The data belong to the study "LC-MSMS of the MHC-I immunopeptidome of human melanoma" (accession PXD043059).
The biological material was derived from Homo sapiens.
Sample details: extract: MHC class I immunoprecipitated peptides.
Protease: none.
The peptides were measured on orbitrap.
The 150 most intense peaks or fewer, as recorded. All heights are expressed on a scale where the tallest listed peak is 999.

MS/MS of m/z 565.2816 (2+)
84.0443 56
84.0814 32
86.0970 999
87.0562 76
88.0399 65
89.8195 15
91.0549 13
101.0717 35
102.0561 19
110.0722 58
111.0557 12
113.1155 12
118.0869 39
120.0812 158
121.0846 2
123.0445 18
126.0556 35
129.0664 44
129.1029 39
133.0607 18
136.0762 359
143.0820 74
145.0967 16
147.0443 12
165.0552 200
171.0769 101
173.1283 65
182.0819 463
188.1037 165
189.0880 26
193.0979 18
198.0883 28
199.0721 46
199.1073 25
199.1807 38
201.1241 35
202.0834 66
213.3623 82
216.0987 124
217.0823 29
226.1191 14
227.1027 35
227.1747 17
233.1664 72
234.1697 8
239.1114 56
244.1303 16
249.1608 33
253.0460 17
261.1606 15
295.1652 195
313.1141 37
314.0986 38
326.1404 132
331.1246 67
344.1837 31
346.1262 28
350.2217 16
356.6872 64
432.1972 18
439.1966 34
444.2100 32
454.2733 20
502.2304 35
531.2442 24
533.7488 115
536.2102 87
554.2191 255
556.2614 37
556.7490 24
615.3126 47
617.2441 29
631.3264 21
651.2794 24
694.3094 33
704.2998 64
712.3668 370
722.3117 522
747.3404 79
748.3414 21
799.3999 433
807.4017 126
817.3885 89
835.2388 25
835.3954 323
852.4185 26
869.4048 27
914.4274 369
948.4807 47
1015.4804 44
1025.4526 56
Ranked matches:
* HTAEDPALLY | high
Modifications: none | Error: +3.1 ppm | From protein: Protein O-linked-mannose beta-1,2-N-acetylglucosaminyltransferase 1 (POMGNT1, Q8WZA1) | Organism: Homo sapiens | Observed mass: 1128.549 Da | Stretches of unproven order: H1-T2, A3-E4
Fragment annotation: y1 = 182.0819 | y2 = 295.1652 | b2 = 239.1114 | b4 = 439.1966 | b5 = 554.2191 | b6 = 651.2794 | b6(2+) = 326.1404 | b7 = 722.3117 | b8 = 835.3954 | b9 = 948.4807 | b5-H2O = 536.2102 | b7-H2O = 704.2998 | b8-H2O = 817.3885 | a8 = 807.4017 | internal LL-CO = 199.1807 | internal LL = 227.1747 | imm E-H2O = 84.0443 | imm L/I = 86.0970 | imm D = 88.0399 | imm E = 102.0561 | imm H = 110.0722 | imm Y = 136.0762